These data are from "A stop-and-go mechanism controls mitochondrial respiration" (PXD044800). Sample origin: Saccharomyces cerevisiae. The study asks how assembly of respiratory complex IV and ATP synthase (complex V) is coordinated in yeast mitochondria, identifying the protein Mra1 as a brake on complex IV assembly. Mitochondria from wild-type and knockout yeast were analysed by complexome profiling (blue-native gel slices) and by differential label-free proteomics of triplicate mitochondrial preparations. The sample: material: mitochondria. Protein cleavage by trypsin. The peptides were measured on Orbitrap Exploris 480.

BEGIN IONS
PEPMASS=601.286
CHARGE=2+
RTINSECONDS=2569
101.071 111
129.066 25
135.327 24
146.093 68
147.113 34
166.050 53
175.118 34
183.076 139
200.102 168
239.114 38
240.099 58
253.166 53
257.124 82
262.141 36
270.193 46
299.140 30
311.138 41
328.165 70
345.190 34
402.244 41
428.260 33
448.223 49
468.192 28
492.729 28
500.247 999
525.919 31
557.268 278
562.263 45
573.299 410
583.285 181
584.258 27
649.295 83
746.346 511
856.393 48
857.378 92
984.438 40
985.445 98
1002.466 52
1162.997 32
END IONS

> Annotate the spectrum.
147.113: y1 +K, 262.141: y2 +D, 448.223: y3 +W, 562.263: y4 +N, 649.295: y5 +S, 746.346: y6 +P, 1002.466: y8 +QQ, 200.102: b2 +AQ, 328.165: b3 +Q, 856.393: y7-18, 857.378: y7-17, 985.445: y8-17, 492.729: y8-18^2, 183.076: b2-17, 311.138: b3-17, 101.071: imm(Q)

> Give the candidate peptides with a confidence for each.
1. AQQQPSNWDK [near certain, 99%]

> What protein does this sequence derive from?
Protein MGR2 (MGR2, Q02889), residues 9 to 18.

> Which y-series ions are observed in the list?
y1, y2, y3, y4, y5, y6 and y8.

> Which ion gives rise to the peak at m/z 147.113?
m/z 147.113 is due to y1, that is, the last residue (K), charge 1+.